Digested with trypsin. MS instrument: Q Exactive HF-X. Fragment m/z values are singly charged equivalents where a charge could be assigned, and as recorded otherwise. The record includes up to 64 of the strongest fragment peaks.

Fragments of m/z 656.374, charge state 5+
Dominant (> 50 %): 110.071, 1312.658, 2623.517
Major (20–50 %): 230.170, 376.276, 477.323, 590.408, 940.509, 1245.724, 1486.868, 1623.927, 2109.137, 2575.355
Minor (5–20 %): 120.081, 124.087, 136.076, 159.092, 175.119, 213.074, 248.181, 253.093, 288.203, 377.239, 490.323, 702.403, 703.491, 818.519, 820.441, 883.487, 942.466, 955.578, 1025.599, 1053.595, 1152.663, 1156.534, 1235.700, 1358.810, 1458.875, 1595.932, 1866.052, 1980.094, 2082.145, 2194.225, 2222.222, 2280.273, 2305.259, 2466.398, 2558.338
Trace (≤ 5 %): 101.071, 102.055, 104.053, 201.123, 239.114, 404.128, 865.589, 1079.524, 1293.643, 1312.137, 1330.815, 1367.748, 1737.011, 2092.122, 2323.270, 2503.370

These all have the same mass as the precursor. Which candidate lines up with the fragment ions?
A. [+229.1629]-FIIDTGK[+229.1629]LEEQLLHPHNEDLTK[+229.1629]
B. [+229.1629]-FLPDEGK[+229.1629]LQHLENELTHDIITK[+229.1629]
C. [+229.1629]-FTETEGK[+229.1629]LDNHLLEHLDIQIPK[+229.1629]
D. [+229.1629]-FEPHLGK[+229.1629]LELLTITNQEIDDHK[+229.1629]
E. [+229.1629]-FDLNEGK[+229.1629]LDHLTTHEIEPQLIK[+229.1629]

B fits best.

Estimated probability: 99%
Fragment assignments:
101.071  imm Q
102.055  imm E
110.071  imm H
120.081  imm F
230.170  cleaved tag
239.114  internal TH
253.093  internal HD
376.276  y1
377.239  b1
477.323  y2
490.323  b2
590.408  y3
702.403  b4
703.491  y4
818.519  y5
955.578  y6
1245.724  b7
1330.815  a8
1358.810  b8
1458.875  a9
1486.868  b9
1595.932  a10
1623.927  b10
1737.011  b11
1866.052  b12
1980.094  b13
2092.122  b14-NH3
2109.137  b14
2194.225  a15
2222.222  b15
2305.259  b16-H2O
2323.270  b16
2558.338  b18-NH3
2575.355  b18